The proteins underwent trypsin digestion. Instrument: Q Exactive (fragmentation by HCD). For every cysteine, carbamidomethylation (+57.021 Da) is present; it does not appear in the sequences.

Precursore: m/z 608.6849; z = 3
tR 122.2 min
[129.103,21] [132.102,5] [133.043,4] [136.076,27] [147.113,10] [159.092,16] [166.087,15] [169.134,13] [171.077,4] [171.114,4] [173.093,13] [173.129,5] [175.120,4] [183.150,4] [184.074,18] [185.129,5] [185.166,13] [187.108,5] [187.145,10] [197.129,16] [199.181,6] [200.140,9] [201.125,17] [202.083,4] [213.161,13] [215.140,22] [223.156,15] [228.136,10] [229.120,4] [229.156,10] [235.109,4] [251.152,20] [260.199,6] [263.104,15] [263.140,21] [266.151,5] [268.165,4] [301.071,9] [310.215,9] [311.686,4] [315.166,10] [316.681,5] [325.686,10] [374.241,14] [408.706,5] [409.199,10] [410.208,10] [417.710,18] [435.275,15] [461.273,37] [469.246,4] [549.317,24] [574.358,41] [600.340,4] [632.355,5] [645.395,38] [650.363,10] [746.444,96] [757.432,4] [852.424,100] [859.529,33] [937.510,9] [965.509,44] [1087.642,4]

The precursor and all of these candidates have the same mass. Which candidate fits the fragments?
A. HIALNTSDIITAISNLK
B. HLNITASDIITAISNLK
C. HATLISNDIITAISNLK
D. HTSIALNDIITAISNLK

A

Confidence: firm, 99%
Matched peaks: y1 +K at 147.11, y2 +L at 260.20, y3 +N at 374.24, y4 +S at 461.27, y5 +I at 574.36, y6 +A at 645.40, y7 +T at 746.44, y8 +I at 859.53, y10 +DI at 1087.64, b2 +HI at 251.15, b4 +AL at 435.28, b5 +N at 549.32, b6 +T at 650.36, b6^2 at 325.69, b8 +SD at 852.42, b9 +I at 965.51, y1-H2O at 129.10, b6-H2O at 632.36, b6-H2O^2 at 316.68, b8-H2O^2 at 417.71, a2 at 223.16, a9 at 937.51, int TA at 173.09, int IS-CO at 173.13, int SN-H2O at 184.07, int IA at 185.13, int IT-CO at 187.15, int IT-H2O at 197.13, int LN-CO at 200.14, int IS at 201.13, int SN at 202.08, int IT at 215.14, int LN at 228.14, int DI at 229.12, int ISN at 315.17